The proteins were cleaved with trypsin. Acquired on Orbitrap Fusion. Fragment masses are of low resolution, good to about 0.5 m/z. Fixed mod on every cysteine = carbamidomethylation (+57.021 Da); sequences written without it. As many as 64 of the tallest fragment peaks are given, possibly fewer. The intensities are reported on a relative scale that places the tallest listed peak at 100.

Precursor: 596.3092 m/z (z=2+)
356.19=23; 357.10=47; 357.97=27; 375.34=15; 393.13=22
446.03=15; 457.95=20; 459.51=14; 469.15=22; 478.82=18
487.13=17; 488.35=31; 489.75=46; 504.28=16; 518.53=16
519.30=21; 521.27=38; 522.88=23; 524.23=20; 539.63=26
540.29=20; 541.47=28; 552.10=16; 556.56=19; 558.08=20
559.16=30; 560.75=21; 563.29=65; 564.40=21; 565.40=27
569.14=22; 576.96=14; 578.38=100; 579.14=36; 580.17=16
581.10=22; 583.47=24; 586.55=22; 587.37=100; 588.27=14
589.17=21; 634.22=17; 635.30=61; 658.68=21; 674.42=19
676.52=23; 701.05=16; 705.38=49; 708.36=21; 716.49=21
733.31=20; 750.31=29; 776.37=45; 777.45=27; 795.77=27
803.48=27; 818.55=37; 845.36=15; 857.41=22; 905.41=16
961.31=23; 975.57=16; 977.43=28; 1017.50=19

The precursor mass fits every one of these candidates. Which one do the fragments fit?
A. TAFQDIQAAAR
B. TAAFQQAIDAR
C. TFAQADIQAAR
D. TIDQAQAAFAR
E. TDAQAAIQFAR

Answer E: TDAQAAIQFAR. b and y ion matches: 3 for A, 2 for B, 4 for C, 4 for D and 10 for E.

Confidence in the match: 0.99
Marked peaks:
y3 +FAR	393.13
y4 +Q	521.27
y5 +I	634.22
y6 +A	705.38
y7 +A	776.37
y9 +AQ	975.57
y9²⁺	488.35
b5	487.13
b6 +A	558.08
b10	1017.50
y4-NH3	504.28
b5-H2O	469.15
b6-H2O	540.29
precursor-H2O²⁺	587.37
y7 13C	777.45